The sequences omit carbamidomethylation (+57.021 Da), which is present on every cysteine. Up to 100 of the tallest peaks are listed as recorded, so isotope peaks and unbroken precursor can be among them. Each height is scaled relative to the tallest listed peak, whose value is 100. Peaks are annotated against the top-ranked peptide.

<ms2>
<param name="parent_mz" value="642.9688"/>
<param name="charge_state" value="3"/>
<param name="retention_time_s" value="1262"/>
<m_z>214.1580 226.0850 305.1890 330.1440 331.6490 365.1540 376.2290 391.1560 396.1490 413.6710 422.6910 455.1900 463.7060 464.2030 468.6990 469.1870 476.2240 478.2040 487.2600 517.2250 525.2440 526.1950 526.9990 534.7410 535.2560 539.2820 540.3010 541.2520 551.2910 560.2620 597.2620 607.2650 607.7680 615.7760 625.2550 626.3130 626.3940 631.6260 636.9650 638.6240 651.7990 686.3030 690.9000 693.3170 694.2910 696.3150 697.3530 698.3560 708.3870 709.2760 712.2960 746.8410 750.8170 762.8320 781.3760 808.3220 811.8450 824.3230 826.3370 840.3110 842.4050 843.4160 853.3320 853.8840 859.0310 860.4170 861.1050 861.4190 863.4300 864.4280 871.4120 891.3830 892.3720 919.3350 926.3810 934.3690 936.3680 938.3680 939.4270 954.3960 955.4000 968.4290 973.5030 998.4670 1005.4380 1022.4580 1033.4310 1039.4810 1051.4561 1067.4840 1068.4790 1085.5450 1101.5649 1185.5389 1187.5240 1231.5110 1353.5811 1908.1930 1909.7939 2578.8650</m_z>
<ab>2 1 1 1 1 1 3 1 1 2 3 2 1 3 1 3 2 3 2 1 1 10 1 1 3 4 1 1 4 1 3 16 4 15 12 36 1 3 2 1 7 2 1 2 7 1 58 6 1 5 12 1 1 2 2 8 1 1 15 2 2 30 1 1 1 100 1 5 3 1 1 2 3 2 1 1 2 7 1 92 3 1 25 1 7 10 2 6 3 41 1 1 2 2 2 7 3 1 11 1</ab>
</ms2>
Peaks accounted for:
m/z 305.1890: y3 +TGK
m/z 539.2820: y5 +YA
m/z 626.3130: y6 +S
m/z 697.3530: y7 +A
m/z 860.4170: y8 +Y
m/z 973.5030: y9 +L
m/z 487.2600: y9 2+
m/z 1101.5649: y10 +Q
m/z 551.2910: y10 2+
m/z 526.1950: b5
m/z 625.2550: b6 +V
m/z 712.2960: b7 +S
m/z 826.3370: b8 +N
m/z 413.6710: b8 2+
m/z 954.3960: b9 +Q
m/z 1067.4840: b10 +L
m/z 615.7760: b11 2+ +Y
m/z 811.8450: b15 2+
m/z 842.4050: y8-H2O
m/z 694.2910: b7-H2O
m/z 808.3220: b8-H2O
m/z 936.3680: b9-H2O
m/z 468.6990: b9-H2O 2+
m/z 469.1870: b9-NH3 2+
m/z 525.2440: b10-H2O 2+
m/z 607.2650: b11-NH3 2+
m/z 686.3030: b13-NH3 2+
m/z 853.8840: b16-NH3 2+
m/z 597.2620: a6
m/z 1039.4810: a10
m/z 636.9650: prec-H2O 3+
m/z 330.1440: SNQ internal
m/z 607.7680: b11-NH3 2+ isotope
m/z 698.3560: y7 isotope
m/z 861.4190: y8 isotope
m/z 955.4000: b9 isotope
m/z 1068.4790: b10 isotope
Candidate: DDHSAVSNQLYASYATGK (secure, 99%)
Elemental formula: C82H123N23O31; Explained intensity: 75%; Bond coverage: 10 of 17; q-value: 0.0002; Protein's organism: Phytophthora nicotianae

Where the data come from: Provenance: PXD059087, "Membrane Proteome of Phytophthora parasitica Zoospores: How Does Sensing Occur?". The sample originates from Phytophthora nicotianae. Conditions of this sample: material: zoospore flagella membrane fraction; time: zoospore stage; medium: V8 liquid medium, then 2% water agar for 7 days, zoospores released in water; extract: membrane-enriched (Mem-PER), SDS-PAGE gel band in-gel tryptic digest. The proteins underwent trypsin digestion. What were the spectra measured on? timsTOF Pro.